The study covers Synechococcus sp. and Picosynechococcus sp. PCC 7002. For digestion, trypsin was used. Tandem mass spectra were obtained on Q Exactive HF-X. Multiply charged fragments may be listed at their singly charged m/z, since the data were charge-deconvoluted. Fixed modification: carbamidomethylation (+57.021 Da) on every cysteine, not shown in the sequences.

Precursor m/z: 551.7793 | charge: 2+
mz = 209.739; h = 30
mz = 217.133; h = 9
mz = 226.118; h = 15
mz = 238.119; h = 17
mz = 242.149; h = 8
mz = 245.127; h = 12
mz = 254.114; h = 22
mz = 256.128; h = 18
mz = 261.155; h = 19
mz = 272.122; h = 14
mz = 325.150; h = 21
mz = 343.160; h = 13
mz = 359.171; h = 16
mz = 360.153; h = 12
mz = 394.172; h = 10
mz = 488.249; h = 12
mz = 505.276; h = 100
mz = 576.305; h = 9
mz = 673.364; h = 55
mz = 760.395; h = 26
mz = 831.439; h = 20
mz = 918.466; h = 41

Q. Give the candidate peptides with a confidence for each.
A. SPSASPAPFNK (99%)

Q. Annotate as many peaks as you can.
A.
mz,ion
217.133,int PF-CO
238.119,int PSA-H2O
245.127,int PF
254.114,b3-H2O
256.128,int PSA
261.155,y2
272.122,b3
325.150,b4-H2O
343.160,b4
359.171,int PFN
488.249,y4-NH3
505.276,y4
576.305,y5
673.364,y6
760.395,y7
831.439,y8
918.466,y9

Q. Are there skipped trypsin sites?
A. The peptide contains none.

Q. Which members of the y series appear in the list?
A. y2, y4, y5, y6, y7, y8 and y9.

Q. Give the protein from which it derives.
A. Phycobiliprotein ApcE (apcE, O68973, Picosynechococcus sp.), residues 464 to 474.